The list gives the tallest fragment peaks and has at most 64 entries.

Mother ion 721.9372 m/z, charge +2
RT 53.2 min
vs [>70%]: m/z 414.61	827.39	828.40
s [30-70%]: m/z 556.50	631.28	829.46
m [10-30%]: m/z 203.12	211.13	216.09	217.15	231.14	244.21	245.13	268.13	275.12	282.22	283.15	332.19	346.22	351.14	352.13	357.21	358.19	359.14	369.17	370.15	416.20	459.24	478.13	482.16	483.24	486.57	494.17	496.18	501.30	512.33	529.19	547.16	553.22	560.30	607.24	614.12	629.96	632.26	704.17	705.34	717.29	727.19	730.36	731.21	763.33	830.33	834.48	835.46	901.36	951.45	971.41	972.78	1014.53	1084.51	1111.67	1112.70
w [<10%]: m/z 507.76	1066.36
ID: LAFPLAIVDEVKK [very high]
PTMs: none; Chemical formula: C69H115N15O18; Calculated mass: 1441.8545 Da; Mass error: +3.7 ppm; Matched intensity: 16%; Bonds covered: 6 of 12; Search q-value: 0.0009; Precursor neutral mass: 1441.860 Da; Order not fixed by the main ion series: L1-A2, A6-I7, V8-V11
Explained peaks:
275.12: y2
717.29: y6
359.14: y6^2
901.36: y8
1014.53: y9
507.76: y9^2
1111.67: y10
556.50: y10^2
629.96: y11^2
332.19: b3
1112.70: y10 13C

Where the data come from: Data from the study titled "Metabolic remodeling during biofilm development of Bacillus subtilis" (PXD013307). The sample was prepared from Bacillus subtilis subsp. subtilis NCIB 3610 = ATCC 6051 = DSM 10. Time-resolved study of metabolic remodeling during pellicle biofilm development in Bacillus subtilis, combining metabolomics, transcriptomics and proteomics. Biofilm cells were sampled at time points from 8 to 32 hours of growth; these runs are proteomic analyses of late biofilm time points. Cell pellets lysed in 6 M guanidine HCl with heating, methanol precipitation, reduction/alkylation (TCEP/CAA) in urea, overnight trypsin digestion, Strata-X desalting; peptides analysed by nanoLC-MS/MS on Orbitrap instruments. Proteolysis was carried out with trypsin. Fragmented using HCD. Expect fragment mass errors of up to 0.5 m/z.